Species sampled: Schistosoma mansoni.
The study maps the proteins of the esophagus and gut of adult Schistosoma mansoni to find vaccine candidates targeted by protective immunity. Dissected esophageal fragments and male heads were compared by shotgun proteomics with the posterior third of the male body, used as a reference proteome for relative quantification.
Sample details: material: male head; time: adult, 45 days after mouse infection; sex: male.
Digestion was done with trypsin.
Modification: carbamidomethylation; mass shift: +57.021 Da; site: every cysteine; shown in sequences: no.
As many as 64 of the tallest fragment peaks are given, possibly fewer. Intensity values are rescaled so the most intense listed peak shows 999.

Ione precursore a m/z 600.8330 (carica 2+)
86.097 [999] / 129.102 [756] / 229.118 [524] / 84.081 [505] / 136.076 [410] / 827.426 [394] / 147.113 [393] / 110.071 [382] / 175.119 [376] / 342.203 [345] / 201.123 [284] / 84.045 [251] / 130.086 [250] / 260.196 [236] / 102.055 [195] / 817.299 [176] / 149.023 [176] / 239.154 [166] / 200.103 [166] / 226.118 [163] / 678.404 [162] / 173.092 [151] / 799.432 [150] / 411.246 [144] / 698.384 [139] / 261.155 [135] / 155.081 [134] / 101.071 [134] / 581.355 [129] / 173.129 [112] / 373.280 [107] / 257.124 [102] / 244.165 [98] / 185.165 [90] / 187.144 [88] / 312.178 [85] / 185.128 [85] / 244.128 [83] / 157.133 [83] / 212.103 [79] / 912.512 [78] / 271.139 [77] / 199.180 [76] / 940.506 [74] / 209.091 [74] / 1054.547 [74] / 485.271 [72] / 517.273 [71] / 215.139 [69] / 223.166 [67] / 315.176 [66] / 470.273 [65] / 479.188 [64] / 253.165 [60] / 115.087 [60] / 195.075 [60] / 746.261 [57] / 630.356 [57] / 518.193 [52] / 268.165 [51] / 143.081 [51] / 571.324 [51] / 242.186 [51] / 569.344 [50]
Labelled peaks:
- immonium L/I, 86.097
- y1-H2O, 129.102
- immonium K-NH3, 84.081
- b7, 827.426
- y1, 147.113
- LEV internal, 342.203
- immonium E-H2O, 84.045
- y1-NH3, 130.086
- immonium E, 102.055
- a7, 799.432
- b6, 698.384
- y2, 261.155
- y2-NH3, 244.128
- a8, 912.512
- b8, 940.506
- b9, 1054.547
- y4-H2O, 485.271
- b4, 470.273
- b5, 569.344
Sequence: ARLEVEELNK, almost certain, 98%
Modified residues: none; Calculated mass: 1199.6510 Da; Mass error: +0.4 ppm; Matched intensity: 46%; Precursor neutral mass: 1199.651 Da